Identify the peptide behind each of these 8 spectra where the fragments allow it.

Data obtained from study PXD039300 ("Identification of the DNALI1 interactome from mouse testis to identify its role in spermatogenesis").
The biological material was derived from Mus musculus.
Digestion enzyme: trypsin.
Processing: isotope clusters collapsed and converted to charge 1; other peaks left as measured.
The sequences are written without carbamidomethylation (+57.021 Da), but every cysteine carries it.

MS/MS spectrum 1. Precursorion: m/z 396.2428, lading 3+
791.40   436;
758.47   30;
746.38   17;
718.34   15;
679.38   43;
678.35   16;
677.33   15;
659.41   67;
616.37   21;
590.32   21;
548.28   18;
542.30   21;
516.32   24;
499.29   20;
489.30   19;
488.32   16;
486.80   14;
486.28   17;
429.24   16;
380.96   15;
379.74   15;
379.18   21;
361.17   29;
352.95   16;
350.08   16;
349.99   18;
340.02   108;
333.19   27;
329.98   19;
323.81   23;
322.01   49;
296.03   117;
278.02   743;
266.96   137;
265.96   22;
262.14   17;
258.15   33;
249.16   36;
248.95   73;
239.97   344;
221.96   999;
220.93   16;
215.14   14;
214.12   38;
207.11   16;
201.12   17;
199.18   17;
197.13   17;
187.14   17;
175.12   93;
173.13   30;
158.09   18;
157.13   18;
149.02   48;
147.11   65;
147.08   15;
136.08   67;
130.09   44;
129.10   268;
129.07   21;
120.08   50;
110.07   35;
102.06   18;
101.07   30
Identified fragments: y1 147.11 | y2 262.14 | y4 489.30 | y6 659.41 | y7 758.47 | y7++ 379.74 | b5 429.24 | y1-H2O 129.10 | y1-NH3 130.09
Putative peptide: SKGGVVGIKVDK
Confidence: possible

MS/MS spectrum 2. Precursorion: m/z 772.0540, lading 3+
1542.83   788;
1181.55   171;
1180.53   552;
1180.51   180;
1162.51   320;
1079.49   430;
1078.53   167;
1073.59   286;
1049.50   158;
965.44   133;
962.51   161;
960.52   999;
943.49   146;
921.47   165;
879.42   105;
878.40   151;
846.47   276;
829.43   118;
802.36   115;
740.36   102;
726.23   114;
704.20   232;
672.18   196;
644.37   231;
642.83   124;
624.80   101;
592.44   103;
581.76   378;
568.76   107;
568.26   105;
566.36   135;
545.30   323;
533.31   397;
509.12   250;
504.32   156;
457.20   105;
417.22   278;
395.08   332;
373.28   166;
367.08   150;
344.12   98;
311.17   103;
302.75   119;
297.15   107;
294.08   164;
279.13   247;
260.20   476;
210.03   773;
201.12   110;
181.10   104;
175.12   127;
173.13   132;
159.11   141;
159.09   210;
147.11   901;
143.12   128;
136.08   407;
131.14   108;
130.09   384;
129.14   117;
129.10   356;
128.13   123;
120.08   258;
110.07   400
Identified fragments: no ion series assigned
Putative peptide: none found

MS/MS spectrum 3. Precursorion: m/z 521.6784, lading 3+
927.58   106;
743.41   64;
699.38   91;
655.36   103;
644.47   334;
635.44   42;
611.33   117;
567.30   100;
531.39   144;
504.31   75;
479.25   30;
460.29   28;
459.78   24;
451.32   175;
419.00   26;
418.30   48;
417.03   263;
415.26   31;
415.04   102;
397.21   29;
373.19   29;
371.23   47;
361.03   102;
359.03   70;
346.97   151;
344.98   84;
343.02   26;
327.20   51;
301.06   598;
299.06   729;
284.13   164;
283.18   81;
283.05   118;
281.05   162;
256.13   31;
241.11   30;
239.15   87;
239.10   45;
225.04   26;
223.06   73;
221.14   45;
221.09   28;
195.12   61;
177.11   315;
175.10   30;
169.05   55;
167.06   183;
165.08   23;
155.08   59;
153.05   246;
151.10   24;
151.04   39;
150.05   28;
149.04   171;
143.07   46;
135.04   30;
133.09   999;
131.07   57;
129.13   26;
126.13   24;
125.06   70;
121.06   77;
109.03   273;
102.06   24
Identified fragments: no ion series assigned
Putative peptide: no reliable match

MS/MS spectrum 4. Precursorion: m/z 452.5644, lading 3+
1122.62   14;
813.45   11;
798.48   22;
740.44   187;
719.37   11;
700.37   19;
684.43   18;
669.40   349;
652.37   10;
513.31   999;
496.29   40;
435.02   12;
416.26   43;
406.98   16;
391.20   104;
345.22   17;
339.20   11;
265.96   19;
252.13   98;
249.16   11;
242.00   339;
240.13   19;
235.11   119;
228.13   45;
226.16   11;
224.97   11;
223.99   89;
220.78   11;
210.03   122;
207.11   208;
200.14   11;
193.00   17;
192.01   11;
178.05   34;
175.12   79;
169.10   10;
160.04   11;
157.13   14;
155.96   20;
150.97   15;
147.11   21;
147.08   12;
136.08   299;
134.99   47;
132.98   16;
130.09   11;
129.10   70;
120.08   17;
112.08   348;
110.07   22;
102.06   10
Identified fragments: no ion series assigned
Putative peptide: no peptide assigned

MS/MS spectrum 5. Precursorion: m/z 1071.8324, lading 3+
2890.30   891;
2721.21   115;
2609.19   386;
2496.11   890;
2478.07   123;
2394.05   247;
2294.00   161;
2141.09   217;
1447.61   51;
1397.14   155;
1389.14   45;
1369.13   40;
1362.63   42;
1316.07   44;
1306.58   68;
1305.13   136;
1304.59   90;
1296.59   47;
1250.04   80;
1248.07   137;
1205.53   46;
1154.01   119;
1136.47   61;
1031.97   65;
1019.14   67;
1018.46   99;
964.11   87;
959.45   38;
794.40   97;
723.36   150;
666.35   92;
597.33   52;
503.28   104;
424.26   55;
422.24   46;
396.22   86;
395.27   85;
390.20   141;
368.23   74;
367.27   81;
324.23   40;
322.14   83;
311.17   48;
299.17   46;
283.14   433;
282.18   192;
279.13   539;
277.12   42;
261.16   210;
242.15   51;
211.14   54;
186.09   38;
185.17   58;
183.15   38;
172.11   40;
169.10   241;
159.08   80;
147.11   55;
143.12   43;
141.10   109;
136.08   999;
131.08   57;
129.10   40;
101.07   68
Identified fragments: no ion series assigned
Putative peptide: not identified

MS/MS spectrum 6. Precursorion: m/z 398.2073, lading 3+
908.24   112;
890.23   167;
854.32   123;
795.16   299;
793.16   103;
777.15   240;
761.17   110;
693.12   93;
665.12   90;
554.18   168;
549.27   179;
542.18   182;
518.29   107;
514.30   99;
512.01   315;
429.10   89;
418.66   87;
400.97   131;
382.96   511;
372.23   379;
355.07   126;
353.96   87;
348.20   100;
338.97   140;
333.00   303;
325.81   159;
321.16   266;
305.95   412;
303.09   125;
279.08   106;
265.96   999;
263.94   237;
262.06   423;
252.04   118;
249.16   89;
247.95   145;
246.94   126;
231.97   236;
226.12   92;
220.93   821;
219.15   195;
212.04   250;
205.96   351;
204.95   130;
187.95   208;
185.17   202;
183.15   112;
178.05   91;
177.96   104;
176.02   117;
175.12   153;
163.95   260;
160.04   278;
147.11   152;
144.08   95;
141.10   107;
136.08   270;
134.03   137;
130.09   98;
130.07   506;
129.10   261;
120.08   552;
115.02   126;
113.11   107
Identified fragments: no ion series assigned
Putative peptide: not identified

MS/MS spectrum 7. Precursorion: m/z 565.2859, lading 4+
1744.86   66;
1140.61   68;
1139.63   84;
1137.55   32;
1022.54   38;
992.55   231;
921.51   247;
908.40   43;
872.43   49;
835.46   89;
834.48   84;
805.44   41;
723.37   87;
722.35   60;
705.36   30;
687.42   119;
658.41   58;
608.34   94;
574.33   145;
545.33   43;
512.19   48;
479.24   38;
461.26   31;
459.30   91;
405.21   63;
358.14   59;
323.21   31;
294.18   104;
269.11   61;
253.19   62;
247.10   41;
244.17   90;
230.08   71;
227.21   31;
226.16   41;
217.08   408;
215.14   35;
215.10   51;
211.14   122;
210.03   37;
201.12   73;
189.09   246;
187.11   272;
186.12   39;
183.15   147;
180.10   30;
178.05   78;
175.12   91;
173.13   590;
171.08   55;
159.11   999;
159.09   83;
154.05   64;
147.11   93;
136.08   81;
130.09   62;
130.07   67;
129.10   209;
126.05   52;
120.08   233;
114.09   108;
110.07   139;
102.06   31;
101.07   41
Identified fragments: no ion series assigned
Putative peptide: unassigned

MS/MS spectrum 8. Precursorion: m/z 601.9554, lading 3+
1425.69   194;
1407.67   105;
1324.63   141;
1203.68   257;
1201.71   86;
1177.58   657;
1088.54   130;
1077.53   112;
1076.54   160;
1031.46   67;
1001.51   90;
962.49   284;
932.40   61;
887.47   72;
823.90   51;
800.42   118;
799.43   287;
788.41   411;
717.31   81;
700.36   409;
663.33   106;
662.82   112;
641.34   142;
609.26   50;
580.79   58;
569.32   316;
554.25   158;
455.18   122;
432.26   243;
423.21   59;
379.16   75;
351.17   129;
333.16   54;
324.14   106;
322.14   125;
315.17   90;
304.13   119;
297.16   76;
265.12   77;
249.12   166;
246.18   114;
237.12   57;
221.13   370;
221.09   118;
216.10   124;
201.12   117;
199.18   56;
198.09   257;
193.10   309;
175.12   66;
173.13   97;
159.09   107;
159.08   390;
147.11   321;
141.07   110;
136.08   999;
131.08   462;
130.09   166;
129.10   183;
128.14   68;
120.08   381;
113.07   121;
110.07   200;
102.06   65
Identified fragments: y1 147.11 | y2 246.18 | y3 432.26 | y4 569.32 | y5 700.36 | y9 1177.58 | y10 1324.63 | y10++ 662.82 | y11 1425.69 | b2 159.08 | b3 216.10 | b4 379.16 | y1-H2O 129.10 | y1-NH3 130.09 | y9-NH3++ 580.79 | y11-H2O 1407.67 | b2-H2O 141.07 | b3-H2O 198.09 | b6-H2O 609.26 | a2 131.08 | a4 351.17 | internal GY-CO 193.10 | internal GY 221.09 | internal TF-CO 221.13 | internal YT-CO 237.12 | internal TF 249.12 | internal YT 265.12 | internal GYT-H2O 304.13 | internal GYT 322.14 | internal HW 324.14 | internal MHW 455.18 | H immonium 110.07 | F immonium 120.08 | Y immonium 136.08 | W immonium 159.09
Putative peptide: ASGYTFNSYIMHWVK
Confidence: confident
Source protein: Igh protein (Igh, Q6PJB2); Position in protein: 43-57